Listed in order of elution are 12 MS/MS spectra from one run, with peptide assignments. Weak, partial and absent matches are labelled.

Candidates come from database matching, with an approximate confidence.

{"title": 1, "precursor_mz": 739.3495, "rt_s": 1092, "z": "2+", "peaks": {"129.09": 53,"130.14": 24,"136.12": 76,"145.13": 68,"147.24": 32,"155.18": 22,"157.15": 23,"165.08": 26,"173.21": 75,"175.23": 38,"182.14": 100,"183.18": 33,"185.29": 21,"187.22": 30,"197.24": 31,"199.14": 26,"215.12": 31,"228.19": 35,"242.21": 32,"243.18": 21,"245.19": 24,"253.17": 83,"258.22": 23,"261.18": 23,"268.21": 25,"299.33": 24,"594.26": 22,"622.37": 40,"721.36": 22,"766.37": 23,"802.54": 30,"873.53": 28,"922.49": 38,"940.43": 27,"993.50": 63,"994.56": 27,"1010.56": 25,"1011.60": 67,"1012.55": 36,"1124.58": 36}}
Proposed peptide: GGLQEHGSSSALTAY
Confidence: near certain
Competing matches: none
Peak identities: imm. Y = 136.12, y1-NH3 = 165.08, y1 = 182.14, b3 = 228.19, y2 = 253.17, a6 = 594.26, b6 = 622.37, b8 = 766.37, b10-H2O = 922.49, b10 = 940.43, y10 = 993.50, y10 iso1 = 994.56, b11 = 1011.60, b11 iso1 = 1012.55, b12 = 1124.58

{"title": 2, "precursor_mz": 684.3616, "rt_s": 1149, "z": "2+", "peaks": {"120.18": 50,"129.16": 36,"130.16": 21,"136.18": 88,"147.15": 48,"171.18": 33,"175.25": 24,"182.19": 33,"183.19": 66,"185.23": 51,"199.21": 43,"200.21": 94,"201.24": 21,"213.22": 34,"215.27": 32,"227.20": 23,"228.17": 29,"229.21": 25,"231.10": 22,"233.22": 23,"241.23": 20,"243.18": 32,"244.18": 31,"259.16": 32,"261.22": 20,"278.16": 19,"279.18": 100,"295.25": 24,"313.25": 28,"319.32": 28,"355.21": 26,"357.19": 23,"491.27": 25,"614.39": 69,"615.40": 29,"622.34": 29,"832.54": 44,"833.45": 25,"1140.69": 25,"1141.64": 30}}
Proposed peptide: QVPTNVDPEQIK
Confidence: long shot
Competing matches: none
Peak identities: y1-H2O = 129.16, y1 = 147.15, a2 = 200.21, b2 = 228.17, y5 = 614.39, y5 iso1 = 615.40, b6-NH3 = 622.34, y10 = 1140.69

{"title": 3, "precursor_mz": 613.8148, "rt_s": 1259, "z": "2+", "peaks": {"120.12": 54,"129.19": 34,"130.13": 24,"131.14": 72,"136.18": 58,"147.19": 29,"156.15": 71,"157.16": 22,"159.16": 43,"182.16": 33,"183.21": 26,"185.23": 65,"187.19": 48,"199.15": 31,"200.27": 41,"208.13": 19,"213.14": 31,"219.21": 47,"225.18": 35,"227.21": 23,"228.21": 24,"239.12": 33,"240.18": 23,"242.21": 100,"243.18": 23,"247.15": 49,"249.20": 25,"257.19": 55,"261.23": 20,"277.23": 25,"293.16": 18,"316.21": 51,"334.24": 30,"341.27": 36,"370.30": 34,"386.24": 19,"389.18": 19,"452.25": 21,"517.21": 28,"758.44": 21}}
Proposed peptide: LQQVLQMETH
Confidence: near certain
Competing matches: none
Peak identities: y1 = 156.15, b2-NH3 = 225.18, b2 = 242.21, y2 = 257.19, b3 = 370.30, y3 = 386.24, b4-NH3 = 452.25, y4 = 517.21, y6 = 758.44

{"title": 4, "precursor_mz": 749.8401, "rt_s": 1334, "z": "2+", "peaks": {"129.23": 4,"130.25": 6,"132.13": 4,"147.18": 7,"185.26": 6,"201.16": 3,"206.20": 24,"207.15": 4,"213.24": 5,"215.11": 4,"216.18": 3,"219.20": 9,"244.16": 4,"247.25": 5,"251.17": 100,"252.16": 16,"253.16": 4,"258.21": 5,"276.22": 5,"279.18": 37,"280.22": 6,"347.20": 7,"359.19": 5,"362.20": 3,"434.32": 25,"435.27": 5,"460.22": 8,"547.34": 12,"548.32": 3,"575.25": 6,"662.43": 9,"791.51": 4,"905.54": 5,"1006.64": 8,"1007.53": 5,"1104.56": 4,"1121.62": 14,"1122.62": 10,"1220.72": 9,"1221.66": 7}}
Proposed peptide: MFVDTNEDISAEK
Confidence: near certain
Competing matches: none
Peak identities: y1-H2O = 129.23, y1-NH3 = 130.25, y1 = 147.18, a2 = 251.17, y2-H2O = 258.21, y2 = 276.22, b2 = 279.18, y3 = 347.20, y4 = 434.32, y4 iso1 = 435.27, y5 = 547.34, y5 iso1 = 548.32, y6 = 662.43, y7 = 791.51, y8 = 905.54, y9 = 1006.64, y9 iso1 = 1007.53, y10-NH3 = 1104.56, y10 = 1121.62, y10 iso1 = 1122.62, y11 = 1220.72, y11 iso1 = 1221.66

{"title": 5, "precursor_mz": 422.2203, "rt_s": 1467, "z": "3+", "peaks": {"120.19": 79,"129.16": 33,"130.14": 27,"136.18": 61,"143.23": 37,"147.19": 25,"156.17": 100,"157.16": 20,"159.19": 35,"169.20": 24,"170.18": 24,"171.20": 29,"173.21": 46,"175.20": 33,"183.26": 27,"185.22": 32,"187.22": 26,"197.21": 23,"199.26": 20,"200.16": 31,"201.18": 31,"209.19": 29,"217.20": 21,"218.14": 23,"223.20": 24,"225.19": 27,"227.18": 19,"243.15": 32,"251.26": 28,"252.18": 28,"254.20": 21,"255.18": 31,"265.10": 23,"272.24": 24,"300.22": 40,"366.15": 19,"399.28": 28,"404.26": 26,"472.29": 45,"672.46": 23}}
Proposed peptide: VNMAHLSIVGSH
Confidence: toss-up
Competing matches: none
Peak identities: y1 = 156.17, b2-NH3 = 197.21, y2-H2O = 225.19, y2 = 243.15, y3 = 300.22, y4 = 399.28

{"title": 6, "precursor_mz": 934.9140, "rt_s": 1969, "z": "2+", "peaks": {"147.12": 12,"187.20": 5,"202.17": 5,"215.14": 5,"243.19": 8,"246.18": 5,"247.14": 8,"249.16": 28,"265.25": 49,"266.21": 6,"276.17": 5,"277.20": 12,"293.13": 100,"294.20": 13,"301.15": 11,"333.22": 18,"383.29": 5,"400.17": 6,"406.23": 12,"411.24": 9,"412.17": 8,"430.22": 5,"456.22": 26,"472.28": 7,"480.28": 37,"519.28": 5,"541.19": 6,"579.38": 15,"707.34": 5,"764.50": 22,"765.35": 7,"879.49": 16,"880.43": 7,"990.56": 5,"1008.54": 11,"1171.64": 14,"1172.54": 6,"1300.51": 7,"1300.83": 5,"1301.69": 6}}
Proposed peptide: YEYIEYEN(deam)GQVFGEK
Confidence: very likely
Competing matches: none
Peak identities: y1 = 147.12, a2 = 265.25, y2 = 276.17, b2 = 293.13, y3 = 333.22, b3 = 456.22, y4 = 480.28, a4 = 541.19, y5 = 579.38, y7 = 764.50, y7 iso1 = 765.35, y8 = 879.49, y8 iso1 = 880.43, y9 = 1008.54, y10 = 1171.64, y10 iso1 = 1172.54, y11 = 1300.51

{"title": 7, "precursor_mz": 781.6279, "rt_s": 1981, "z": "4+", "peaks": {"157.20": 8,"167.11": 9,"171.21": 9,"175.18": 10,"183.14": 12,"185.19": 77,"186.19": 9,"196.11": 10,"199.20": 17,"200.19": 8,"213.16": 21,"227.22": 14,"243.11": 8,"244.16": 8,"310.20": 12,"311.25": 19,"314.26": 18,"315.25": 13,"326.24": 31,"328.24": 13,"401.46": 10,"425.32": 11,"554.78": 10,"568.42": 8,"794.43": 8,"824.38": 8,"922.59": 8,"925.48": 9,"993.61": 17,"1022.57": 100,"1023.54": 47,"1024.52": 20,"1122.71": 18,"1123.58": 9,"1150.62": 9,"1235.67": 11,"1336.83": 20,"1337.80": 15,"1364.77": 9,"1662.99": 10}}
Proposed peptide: DPPEGDTIRPQNVEPIDVKPTMNSEGMR as its M+1 isotope
Confidence: very likely
Competing matches: none
Peak identities: y1-H2O = 157.20, y1 = 175.18, a2 = 185.19, b2 = 213.16, b3 = 310.20, y7 = 824.38, y8 = 925.48, y9 = 1022.57, y9 iso1 = 1023.54, y10 = 1150.62, y12 = 1364.77

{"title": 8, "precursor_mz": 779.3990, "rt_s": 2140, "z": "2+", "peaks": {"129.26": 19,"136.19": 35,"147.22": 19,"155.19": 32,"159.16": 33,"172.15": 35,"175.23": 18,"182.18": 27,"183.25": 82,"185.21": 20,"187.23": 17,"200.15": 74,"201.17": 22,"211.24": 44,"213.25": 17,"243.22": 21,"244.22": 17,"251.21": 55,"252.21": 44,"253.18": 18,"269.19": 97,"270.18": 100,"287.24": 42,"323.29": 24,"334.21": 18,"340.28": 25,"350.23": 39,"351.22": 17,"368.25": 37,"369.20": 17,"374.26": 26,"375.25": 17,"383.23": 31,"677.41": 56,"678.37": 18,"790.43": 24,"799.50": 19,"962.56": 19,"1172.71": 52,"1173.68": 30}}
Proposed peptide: QASVPLYSTDILHN
Confidence: near certain
Competing matches: none
Peak identities: imm. Y = 136.19, a2 = 172.15, b2-H2O = 182.18, b2 = 200.15, b3-H2O = 269.19, y2 = 270.18, b3 = 287.24, b4-H2O = 368.25, y3 = 383.23, y7 = 799.50, y8 = 962.56, y10 = 1172.71, y10 iso1 = 1173.68

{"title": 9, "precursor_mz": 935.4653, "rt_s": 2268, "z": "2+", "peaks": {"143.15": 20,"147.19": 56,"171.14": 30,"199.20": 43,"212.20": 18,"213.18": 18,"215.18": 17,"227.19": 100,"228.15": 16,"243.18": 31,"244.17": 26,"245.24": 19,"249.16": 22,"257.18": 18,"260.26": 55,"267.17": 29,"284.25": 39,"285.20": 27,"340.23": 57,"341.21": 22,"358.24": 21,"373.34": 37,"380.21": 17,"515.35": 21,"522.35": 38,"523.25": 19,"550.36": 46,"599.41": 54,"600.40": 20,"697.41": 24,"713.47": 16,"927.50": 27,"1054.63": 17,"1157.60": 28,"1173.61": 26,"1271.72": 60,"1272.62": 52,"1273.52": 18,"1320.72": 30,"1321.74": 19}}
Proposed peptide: GLLEHFDDTENPELLK
Confidence: near certain
Competing matches: none
Peak identities: a2 = 143.15, y1 = 147.19, b2 = 171.14, y2 = 260.26, b3 = 284.25, y3 = 373.34, a5 = 522.35, b5 = 550.36, y5 = 599.41, y5 iso1 = 600.40, b6 = 697.41, y6 = 713.47, b8 = 927.50, b10 = 1157.60, y10 = 1173.61, b11 = 1271.72, b11 iso1 = 1272.62, y11 = 1320.72, y11 iso1 = 1321.74

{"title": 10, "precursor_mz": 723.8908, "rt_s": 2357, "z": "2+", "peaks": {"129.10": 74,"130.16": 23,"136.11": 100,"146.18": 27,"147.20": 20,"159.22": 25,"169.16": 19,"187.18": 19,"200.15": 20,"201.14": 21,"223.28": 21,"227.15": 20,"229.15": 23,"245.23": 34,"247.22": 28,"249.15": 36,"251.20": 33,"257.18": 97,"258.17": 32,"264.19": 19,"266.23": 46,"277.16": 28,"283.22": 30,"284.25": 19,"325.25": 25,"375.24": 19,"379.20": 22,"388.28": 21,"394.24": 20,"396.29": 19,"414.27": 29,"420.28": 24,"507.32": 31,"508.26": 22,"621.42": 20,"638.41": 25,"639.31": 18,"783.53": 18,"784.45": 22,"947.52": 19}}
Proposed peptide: GAQYLYLHQQLL
Confidence: likely
Competing matches: none
Peak identities: b2 = 129.10, imm. Y = 136.11, y2-H2O = 227.15, a3 = 229.15, y2 = 245.23, b3 = 257.18, b4 = 420.28, y5-NH3 = 621.42, y5 = 638.41

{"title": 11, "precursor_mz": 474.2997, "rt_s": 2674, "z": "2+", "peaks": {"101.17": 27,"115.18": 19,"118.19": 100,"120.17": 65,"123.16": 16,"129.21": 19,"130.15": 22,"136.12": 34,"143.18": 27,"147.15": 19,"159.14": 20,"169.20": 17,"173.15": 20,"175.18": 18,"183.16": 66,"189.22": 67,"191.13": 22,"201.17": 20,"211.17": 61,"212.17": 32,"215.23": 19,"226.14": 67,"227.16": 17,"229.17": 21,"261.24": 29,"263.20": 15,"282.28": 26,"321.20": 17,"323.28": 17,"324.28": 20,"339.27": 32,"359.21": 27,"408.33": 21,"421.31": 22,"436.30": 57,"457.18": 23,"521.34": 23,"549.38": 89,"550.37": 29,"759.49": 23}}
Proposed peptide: LPQPIPLAV
Confidence: near certain
Competing matches: none
Peak identities: y1 = 118.19, a2 = 183.16, y2 = 189.22, b2 = 211.17, b3-H2O = 321.20, b3 = 339.27, a4 = 408.33, b4 = 436.30, a5 = 521.34, b5 = 549.38, b5 iso1 = 550.37, b7 = 759.49

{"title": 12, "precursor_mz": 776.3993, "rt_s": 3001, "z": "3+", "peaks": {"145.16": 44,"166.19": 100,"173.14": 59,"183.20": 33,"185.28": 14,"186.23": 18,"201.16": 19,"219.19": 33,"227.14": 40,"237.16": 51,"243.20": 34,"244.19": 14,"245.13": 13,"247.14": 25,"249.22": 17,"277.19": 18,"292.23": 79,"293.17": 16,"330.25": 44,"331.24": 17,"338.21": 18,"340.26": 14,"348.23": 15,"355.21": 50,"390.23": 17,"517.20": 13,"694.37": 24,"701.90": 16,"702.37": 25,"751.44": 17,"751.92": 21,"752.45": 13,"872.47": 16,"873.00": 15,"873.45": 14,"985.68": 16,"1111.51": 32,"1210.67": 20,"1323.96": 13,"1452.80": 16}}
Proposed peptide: YKPEKPEISSENVLEFVTAF
Confidence: very likely
Competing matches: none
Peak identities: y1 = 166.19, y2-H2O = 219.19, y2 = 237.16, b2 = 292.23, y3 = 338.21, b12 2+ = 701.90, b13 2+ = 751.44, b7 or b15 2+ = 872.47, b8 = 985.68

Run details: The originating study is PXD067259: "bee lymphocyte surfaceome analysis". Sample from Apis mellifera. The sample: material: hemocytes; extract: cell-surface tryptic shaving peptides. The proteins underwent trypsin digestion. Instrument = Orbitrap Exploris 240; fragmentation = HCD. Fragments were measured at unit resolution, so match them within 0.5 m/z.